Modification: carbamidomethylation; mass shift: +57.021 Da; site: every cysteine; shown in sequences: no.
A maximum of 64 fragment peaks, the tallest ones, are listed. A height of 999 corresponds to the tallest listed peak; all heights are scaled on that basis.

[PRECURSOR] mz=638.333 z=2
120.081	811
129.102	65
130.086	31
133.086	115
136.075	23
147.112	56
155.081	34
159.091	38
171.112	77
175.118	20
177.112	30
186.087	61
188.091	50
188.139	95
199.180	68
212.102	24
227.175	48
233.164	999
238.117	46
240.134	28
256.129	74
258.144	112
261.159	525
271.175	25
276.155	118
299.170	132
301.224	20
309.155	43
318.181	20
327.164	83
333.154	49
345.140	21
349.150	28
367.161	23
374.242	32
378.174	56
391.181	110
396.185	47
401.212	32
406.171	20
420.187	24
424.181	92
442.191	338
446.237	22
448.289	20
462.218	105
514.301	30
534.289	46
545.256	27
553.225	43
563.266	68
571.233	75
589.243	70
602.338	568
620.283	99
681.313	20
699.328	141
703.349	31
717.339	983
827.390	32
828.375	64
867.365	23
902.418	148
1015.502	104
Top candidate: FLLGQPGTADEK [99%]
Elemental formula: C57H90N14O19; Observed mass: 1274.651 Da; Order not fixed by the main ion series: F1-L2, G4-Q5
Fragment matches:
  120.081 immonium F
  129.102 y1-H2O
  130.086 y1-NH3
  147.112 y1
  155.081 int(PG)
  171.112 int(LG)
  186.087 int(GQ)
  199.180 int(LL-CO)
  227.175 int(LL)
  233.164 a2
  238.117 int(PGT-H2O)
  256.129 int(PGT)
  258.144 y2-H2O
  261.159 b2
  276.155 y2
  299.170 int(LGQ)
  327.164 int(PGTA)
  345.140 int(GTAD)
  374.242 b3
  391.181 y3
  442.191 int(PGTAD)
  462.218 y4
  545.256 y5-H2O
  563.266 y5
  571.233 int(PGTADE)
  620.283 y6
  699.328 y7-H2O
  717.339 y7
  827.390 y8-H2O
  828.375 y8-NH3
  902.418 y9
  1015.502 y10

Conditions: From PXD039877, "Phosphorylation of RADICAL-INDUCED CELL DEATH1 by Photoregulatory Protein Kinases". Sample species: Arabidopsis thaliana. The sample: material: recombinant GST-RCD1 protein; treatment: in vitro kinase assay with GST-PPK3; extract: TiO2 phosphopeptide enrichment. Digestion of the proteins employed trypsin. Fragment spectra were generated by HCD and measured on Q Exactive HF.